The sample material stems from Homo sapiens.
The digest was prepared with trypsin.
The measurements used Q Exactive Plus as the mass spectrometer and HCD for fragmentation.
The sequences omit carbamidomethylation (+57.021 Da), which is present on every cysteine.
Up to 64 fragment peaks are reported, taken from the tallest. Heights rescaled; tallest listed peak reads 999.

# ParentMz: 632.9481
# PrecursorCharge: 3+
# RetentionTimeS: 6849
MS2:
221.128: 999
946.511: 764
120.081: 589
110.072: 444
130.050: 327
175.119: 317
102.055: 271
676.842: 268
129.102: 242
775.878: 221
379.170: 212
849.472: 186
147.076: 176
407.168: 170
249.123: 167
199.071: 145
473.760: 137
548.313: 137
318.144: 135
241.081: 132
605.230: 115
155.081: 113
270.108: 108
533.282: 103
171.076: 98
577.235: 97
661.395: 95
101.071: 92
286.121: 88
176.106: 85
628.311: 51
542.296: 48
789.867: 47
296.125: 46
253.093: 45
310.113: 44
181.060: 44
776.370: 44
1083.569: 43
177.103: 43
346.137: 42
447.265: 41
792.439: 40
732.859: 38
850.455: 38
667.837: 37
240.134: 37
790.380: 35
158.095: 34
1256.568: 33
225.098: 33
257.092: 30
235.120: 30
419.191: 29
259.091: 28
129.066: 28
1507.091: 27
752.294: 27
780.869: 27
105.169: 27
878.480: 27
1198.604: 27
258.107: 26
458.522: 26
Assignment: TFS[+79.9663]EPGDHPGMLTSGKR
Match confidence: 99%
PTMs: phosphorylation on S3; Calculated mass: 1895.8237 Da; Intensity explained: 71%; Bond coverage: 12 of 16; Source protein: Uridine-cytidine kinase 1 (UCK1, Q9HA47); Neutral mass: 1895.822 Da
Peak annotations: [(102.055, "immonium E"), (110.072, "immonium H"), (120.081, "immonium F"), (155.081, "internal PG"), (158.095, "y(1)-NH3"), (175.119, "y(1)"), (221.128, "a(2)"), (225.098, "internal DH-CO"), (235.120, "internal HP"), (249.123, "b(2)"), (253.093, "internal DH"), (270.108, "internal PGD"), (286.121, "internal PGM"), (310.113, "internal GDH"), (318.144, "b(3)-H3PO4"), (407.168, "internal PGDH"), (447.265, "y(4)"), (473.760, "y(9)^2"), (533.282, "y(10)-H2O^2"), (542.296, "y(10)^2"), (548.313, "y(5)"), (628.311, "y(12)^2"), (661.395, "y(6)"), (667.837, "y(13)-H2O^2"), (676.842, "y(13)^2"), (732.859, "y(14)-NH3^2"), (775.878, "y(15)-H3PO4^2"), (792.439, "y(7)"), (849.472, "y(8)"), (946.511, "y(9)"), (1083.569, "y(10)"), (1198.604, "y(11)")]